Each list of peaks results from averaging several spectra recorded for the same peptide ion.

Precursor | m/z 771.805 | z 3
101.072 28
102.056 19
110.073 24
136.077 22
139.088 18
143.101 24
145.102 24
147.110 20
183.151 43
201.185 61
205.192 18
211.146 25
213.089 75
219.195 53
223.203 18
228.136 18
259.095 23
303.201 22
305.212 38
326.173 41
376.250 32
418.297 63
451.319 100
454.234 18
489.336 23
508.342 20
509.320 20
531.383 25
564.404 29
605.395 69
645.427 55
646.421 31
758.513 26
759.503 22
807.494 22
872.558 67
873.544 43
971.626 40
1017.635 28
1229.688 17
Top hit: (itraq8)-ILNINVPDLPLDQIK(itraq8)
Confidence: confident
Molecular formula: C92[13C]14H181N25[15N]2O29; Calculated monoisotopic mass: 2312.3929 Da; Intensity explained: 48%; Bonds covered: 10 of 14; Protein match: 5'/3'-nucleotidase SurE (surE, P0A840); Residues: 155-169; Residues whose order the peaks leave open: P7-L9, P10-L11, D12-Q13
Ions assigned:
101.072 28 immonium Q
102.056 19 ?
110.073 24 ?
136.077 22 ?
139.088 18 ?
143.101 24 ?
145.102 24 ?
147.110 20 ?
183.151 43 ?
201.185 61 ?
205.192 18 ?
211.146 25 ?
213.089 75 ?
219.195 53 ?
223.203 18 ?
228.136 18 ?
259.095 23 ?
303.201 22 ?
305.212 38 tag ion
326.173 41 internal-PDL
376.250 32 ?
418.297 63 b_1
451.319 100 y_1
454.234 18 internal-PLDQ
489.336 23 ?
508.342 20 ?
509.320 20 y_6++
531.383 25 b_2
564.404 29 y_2
605.395 69 ?
645.427 55 b_3
646.421 31 b_3 13C
758.513 26 b_4
759.503 22 b_4 13C
807.494 22 y_4
872.558 67 b_5
873.544 43 ?
971.626 40 b_6
1017.635 28 y_6
1229.688 17 ?

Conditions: The sample originates from Escherichia coli. Ion dissociation was performed by HCD.